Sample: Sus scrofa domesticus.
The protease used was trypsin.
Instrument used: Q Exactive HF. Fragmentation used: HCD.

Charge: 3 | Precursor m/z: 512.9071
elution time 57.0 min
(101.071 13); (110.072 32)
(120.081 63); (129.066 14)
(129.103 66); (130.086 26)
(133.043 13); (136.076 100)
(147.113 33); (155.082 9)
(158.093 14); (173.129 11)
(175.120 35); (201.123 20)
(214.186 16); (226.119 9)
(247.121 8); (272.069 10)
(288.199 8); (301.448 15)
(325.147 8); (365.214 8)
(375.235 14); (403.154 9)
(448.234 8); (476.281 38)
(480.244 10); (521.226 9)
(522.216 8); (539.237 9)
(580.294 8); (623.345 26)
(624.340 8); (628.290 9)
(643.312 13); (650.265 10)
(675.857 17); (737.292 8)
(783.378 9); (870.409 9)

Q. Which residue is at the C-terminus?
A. R, that is, arginine.

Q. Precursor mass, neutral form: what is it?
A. The expression (m/z − 1.00728) × 3 evaluates to 1535.699 Da.

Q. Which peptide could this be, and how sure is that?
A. QC[Carbamidomethyl]IHQSC[Carbamidomethyl]FTSLR (99%)

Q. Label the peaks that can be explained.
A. 175.120 -> y1, 288.199 -> y2, 375.235 -> y3, 476.281 -> y4, 623.345 -> y5, 783.378 -> y6, 870.409 -> y7, 539.237 -> b4, 158.093 -> y1-NH3, 272.069 -> b2-NH3, 521.226 -> b4-H2O, 522.216 -> b4-NH3, 650.265 -> b5-NH3, 325.147 -> b5-H2O++, 737.292 -> b6-NH3, 101.071 -> a1, 173.129 -> SL-CO internal, 201.123 -> SL internal, 110.072 -> H immonium, 120.081 -> F immonium, 133.043 -> C(cam) immonium

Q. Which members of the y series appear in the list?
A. y1, y2, y3, y4, y5, y6 and y7.

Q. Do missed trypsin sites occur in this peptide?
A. Missed cleavages: none.